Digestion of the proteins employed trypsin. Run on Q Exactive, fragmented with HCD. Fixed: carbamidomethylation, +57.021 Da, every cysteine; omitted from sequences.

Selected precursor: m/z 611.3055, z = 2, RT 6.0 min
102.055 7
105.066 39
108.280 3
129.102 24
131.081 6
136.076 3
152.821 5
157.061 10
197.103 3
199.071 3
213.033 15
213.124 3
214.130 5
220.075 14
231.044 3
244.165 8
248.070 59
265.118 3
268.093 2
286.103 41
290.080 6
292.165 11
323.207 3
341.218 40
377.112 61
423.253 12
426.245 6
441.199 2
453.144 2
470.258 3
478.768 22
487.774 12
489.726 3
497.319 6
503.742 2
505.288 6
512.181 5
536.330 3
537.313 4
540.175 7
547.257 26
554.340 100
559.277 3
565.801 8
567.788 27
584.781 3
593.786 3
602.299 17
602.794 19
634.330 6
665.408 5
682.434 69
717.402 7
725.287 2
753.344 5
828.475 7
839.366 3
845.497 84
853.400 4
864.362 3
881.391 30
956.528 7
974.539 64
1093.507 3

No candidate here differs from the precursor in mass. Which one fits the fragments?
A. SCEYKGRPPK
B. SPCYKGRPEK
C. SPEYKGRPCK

Choose A, SCEYKGRPPK.

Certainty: 0.99
Interpreted peaks:
- y5, 554.34
- y7, 845.50
- y6, 682.43
- y8, 974.54
- b3, 377.11
- b2, 248.07
- y3, 341.22
- b7, 881.39
- y9^2+, 567.79
- y1-18, 129.10
- y8-18^2+, 478.77
- p-17^2+, 602.79
- p-18^2+, 602.30
- a2, 220.08
- y7^2+, 423.25
- y8^2+, 487.77
- internal YK, 292.17
- y2, 244.17
- imm(E), 102.06
- b4, 540.18
- y7-17, 828.48
- y8-18, 956.53
- internal YKGR, 505.29
- internal CE, 290.08
- y4, 497.32
- a4, 512.18
- y6-17, 665.41
- internal GR, 214.13
- y5-17, 537.31
- a7, 853.40
- imm(Y), 136.08
- b8^2+, 489.73
- y9-17^2+, 559.28
- y3-18, 323.21
- b7-17, 864.36
- internal CEY, 453.14
- b7^2+, 441.20
- b6, 725.29